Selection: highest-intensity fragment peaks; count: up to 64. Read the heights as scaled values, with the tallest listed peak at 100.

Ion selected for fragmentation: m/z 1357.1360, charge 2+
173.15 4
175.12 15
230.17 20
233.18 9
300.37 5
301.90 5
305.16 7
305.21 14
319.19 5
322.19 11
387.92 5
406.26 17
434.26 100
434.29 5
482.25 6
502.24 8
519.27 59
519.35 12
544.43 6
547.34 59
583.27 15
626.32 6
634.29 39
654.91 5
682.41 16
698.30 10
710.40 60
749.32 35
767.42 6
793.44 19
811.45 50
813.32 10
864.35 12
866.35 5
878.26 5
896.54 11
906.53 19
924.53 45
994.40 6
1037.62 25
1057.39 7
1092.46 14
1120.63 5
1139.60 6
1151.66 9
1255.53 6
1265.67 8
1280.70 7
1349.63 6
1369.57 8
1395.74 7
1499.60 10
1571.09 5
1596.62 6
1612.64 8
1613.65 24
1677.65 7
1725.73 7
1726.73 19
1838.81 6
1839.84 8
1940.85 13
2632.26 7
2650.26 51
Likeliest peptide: (+304.21)-ELYTLLNENYVEDDDNM(+15.99)FR
Estimated confidence: 99%
Mods: a TMTpro tag on the N-terminus and oxidation on M17 | Formula: C112[13C]7H178N26[15N]2O42S | Theoretical neutral mass: 2712.2550 Da | Mass error: +0.9 ppm | Share of listed intensity explained: 71% | Residues whose order the peaks leave open: N9-V11, E12-D13, N16-M17
Fragment matches: 175.12 [y1+], 322.19 [y2+], 583.27 [y4+], 698.30 [y5+], 813.32 [y6+], 1057.39 [y8+], 434.26 [b1+], 547.34 [b2+], 710.40 [b3+], 811.45 [b4+], 924.53 [b5+], 1037.62 [b6+], 1151.66 [b7+], 1280.70 [b8+], 305.16 [y2-NH3+], 519.27 [y4-CH4SO+], 634.29 [y5-CH4SO+], 749.32 [y6-CH4SO+], 864.35 [y7-CH4SO+], 1092.46 [y9-CH4SO+], 1255.53 [y10-CH4SO+], 1369.57 [y11-CH4SO+], 1612.64 [y13-CH4SO+], 1725.73 [y14-CH4SO+], 1838.81 [y15-CH4SO+], 793.44 [b4-H2O+], 906.53 [b5-H2O+], 406.26 [a1+], 519.35 [a2+], 682.41 [a3+], 896.54 [a5+], 305.21 [whole tag]

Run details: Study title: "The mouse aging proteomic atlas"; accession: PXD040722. Sample origin: Mus musculus. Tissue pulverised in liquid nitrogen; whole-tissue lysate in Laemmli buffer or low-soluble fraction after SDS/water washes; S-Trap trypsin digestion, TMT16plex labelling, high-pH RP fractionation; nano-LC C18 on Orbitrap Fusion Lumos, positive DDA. Proteins were digested with trypsin. Spectra were acquired on Orbitrap Fusion Lumos.